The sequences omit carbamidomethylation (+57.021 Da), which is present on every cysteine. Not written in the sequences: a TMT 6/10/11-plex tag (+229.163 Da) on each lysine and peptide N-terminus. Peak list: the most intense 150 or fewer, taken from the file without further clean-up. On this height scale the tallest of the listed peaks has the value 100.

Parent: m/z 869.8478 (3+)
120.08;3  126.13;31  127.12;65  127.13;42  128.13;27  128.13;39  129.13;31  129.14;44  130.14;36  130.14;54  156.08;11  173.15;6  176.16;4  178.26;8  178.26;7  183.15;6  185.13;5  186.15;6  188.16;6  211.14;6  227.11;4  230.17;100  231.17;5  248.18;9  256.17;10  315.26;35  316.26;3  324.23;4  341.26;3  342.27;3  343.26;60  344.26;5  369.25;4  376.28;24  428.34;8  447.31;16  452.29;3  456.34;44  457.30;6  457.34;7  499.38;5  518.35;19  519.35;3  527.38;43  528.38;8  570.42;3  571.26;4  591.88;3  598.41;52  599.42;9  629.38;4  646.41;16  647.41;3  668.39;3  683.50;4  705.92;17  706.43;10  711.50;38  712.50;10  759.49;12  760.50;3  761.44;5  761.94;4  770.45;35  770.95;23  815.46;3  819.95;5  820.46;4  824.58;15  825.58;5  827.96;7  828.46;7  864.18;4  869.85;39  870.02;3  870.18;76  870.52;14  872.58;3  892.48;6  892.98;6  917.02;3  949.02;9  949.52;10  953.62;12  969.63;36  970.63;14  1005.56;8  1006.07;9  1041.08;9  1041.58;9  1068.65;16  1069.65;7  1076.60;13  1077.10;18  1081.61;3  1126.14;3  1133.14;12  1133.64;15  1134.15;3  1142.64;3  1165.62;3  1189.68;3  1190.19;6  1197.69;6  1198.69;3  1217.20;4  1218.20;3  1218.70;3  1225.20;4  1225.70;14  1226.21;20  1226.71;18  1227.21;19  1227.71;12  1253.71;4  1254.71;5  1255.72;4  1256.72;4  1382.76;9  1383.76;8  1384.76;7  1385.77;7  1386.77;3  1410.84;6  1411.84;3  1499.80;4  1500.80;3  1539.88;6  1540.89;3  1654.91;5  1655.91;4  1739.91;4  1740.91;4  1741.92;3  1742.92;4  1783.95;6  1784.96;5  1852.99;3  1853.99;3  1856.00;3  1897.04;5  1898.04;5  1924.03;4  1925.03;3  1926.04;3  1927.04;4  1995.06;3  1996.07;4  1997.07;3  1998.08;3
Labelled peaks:
y1 +K	376.28
y2 +A	447.31
y3 +A	518.35
y4 +Q	646.41
y5 +L	759.49
y6 +L	872.58
y7 +P	969.63
y9^2 +GR	591.88
y12 +GGN	1410.84
y12^2	705.92
y13 +E	1539.88
y13^2	770.45
y14 +D	1654.91
y14^2	827.96
y15 +E	1783.95
y15^2	892.48
y16 +L	1897.04
y16^2	949.02
y17^2 +L	1005.56
y18^2 +A	1041.08
y19^2 +A	1076.60
y20^2 +L	1133.14
b1 +L	343.26
b2 +L	456.34
b3 +A	527.38
b4 +A	598.41
b5 +L	711.50
b6 +L	824.58
b7 +E	953.62
b8 +D	1068.65
b9 +E	1197.69
b10 +G	1254.71
b14^2	819.95
y4-NH3	629.38
y13-H2O^2	761.44
a1	315.26
a2	428.34
a3	499.38
a4	570.42
a5	683.50
p-NH3^3	864.18
p^3	869.85
internal-PL-CO	183.15
internal-LA	185.13
internal-PL	211.14
internal-LAA	256.17
internal-PLL	324.23
internal-LAAL	369.25
internal-PLLQ	452.29
intact tag	230.17
reporter ion	126.13
reporter ion	127.12
reporter ion	127.13
reporter ion	128.13
reporter ion	128.13
reporter ion	129.13
reporter ion	129.14
reporter ion	130.14
reporter ion	130.14
intact tag iso1	231.17
a1 iso1	316.26
b1 iso1	344.26
b2 iso1	457.34
y3 iso1	519.35
b3 iso1	528.38
b4 iso1	599.42
y4 iso1	647.41
y12^2 iso1	706.43
b5 iso1	712.50
y5 iso1	760.50
y13-H2O^2 iso1	761.94
y13^2 iso1	770.95
b14^2 iso1	820.46
b6 iso1	825.58
y14^2 iso1	828.46
p^3 iso1	870.18
p^3 iso2	870.52
y15^2 iso1	892.98
y16^2 iso1	949.52
y7 iso1	970.63
y17^2 iso1	1006.07
y18^2 iso1	1041.58
b8 iso1	1069.65
y19^2 iso1	1077.10
y20^2 iso1	1133.64
y20^2 iso2	1134.15
b9 iso1	1198.69
b10 iso1	1255.72
b10 iso2	1256.72
y12 iso1	1411.84
y13 iso1	1540.89
y14 iso1	1655.91
y15 iso1	1784.96
y16 iso1	1898.04
Possible peptides:
1. LLAALLEDEGGNGRPLLQAAK	very strong, 99%
Modifications: only the fixed ones; Calculated monoisotopic mass: 2606.5161 Da; Precursor error: +2.1 ppm; Bond coverage: 18 of 20; Precursor neutral mass: 2606.522 Da

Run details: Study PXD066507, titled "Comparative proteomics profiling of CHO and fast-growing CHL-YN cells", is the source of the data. The sample material stems from Cricetulus griseus. RIPA lysis, DTT/iodoacetamide, SP3 cleanup, on-bead trypsin digestion, TMT10plex labelling, pooling, basic reversed-phase fractionation into 24 fractions; nanoLC C18 90 min gradient, Orbitrap Fusion Lumos, data-dependent top-15 HCD MS2. Sample details: tmt channels: CHO-K1-IgG cells, CHL-YN-IgG cells, lung tissue (triplicates); fraction: 24. The proteins underwent trypsin digestion. Instrument = Orbitrap Fusion Lumos; fragmentation = HCD.